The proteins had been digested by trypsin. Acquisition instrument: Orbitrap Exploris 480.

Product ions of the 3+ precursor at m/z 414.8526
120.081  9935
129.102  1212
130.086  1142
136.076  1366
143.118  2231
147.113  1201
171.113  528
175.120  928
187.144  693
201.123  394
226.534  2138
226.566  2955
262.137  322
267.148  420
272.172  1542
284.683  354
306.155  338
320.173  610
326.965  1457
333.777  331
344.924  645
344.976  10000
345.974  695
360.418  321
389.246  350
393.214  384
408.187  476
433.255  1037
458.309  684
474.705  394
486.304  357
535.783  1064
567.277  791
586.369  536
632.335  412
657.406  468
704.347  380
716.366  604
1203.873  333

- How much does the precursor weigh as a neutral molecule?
  With 1.00728 as the proton mass, (m/z − 1.00728) × 3 = 1241.536 Da.

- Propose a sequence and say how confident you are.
  FFDEHFGTDK (0.99)

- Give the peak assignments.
  147.113 [y1+] | 262.137 [y2+] | 567.277 [y5+] | 704.347 [y6+] | 474.705 [y8++] | 129.102 [y1-H2O+] | 130.086 [y1-NH3+] | 408.187 [y7-H2O++] | 267.148 [a2+] | 120.081 [imm F]

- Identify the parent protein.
  3-beta hydroxysteroid dehydrogenase/isomerase (DAEQUDRAFT_742987, A0A165TUA7, Daedalea quercina), residues 339 to 348 (not unique: other genes encoding it, 1).

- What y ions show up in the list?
  y1, y2, y5, y6 and y8.